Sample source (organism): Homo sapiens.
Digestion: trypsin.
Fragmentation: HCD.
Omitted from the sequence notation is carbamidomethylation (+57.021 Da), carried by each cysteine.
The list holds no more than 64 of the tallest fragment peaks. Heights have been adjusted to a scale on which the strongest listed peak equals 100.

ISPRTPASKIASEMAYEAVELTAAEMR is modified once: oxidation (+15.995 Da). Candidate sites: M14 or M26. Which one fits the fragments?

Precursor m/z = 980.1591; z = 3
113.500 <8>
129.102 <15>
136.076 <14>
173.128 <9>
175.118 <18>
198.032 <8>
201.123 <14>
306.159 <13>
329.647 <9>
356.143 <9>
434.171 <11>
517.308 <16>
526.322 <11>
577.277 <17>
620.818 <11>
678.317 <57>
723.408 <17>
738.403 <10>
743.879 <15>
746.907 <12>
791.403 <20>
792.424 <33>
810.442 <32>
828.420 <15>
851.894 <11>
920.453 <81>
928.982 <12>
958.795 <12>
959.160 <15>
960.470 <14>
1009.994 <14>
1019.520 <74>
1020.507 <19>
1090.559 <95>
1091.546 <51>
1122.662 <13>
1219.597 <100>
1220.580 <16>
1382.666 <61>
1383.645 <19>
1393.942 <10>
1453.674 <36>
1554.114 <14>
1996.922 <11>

The ions y8 at 920.453, y10 at 1090.559 and y11 at 1219.597 fit M14 and not M26. The site of modification is M14; the peptide is ISPRTPASKIASEM[+15.9949]AYEAVELTAAEMR.

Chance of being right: 99%
Ions assigned: 175.12 (y1) | 306.16 (y2) | 577.28 (y5) | 678.32 (y6) | 791.40 (y7) | 920.45 (y8) | 1019.52 (y9) | 1090.56 (y10) | 1219.60 (y11) | 1382.67 (y12) | 1453.67 (y13) | 201.12 (b2) | 723.41 (b7) | 810.44 (b8) | 526.32 (b10++) | 1122.66 (b11) | 960.47 (b18++) | 1009.99 (b19++) | 792.42 (b8-H2O) | 517.31 (b10-H2O++) | 173.13 (a2) | 136.08 (imm Y)